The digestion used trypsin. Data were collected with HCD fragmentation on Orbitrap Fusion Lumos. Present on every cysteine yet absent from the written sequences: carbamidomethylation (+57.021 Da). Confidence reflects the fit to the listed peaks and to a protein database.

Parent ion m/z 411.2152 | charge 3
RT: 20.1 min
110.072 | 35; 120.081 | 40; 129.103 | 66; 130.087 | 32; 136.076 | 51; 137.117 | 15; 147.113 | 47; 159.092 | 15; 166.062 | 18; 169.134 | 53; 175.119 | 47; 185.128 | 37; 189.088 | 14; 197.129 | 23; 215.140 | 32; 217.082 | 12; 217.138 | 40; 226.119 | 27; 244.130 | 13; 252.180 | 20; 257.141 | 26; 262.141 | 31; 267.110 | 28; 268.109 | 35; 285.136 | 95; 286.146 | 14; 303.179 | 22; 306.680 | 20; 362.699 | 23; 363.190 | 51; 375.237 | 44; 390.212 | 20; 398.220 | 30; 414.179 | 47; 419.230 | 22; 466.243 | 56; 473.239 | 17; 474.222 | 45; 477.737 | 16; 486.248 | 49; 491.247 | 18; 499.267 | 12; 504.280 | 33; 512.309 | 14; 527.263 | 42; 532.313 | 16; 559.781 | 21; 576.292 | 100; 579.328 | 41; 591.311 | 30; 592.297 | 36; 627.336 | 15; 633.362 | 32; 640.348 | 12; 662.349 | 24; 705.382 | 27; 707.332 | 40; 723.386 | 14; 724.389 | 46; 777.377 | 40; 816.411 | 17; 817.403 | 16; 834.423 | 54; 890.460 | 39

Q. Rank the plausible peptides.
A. IFHELTQTDK (secure, 99%)

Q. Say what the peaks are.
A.
ion	m/z
y1-H2O	129.103
y7	834.423
y3	363.190
y8++	486.248
internal FHE	414.179
y1	147.113
y4-NH3	474.222
b4	527.263
immonium F	120.081
y5	592.297
immonium H	110.072
y1-NH3	130.087
y2	262.141
b3	398.220
y6	705.382
y9++	559.781
y4	491.247
y7-H2O	816.411
y4-H2O	473.239
y7-NH3	817.403
y8-NH3++	477.737
b6-H2O	723.386
y2-H2O	244.130
a4	499.267
b5	640.348

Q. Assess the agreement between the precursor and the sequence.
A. Theory gives m/z 411.2154; the error is then -0.6 ppm.

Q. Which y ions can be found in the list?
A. y1, y2, y3, y4, y5, y6, y7, y8 and y9.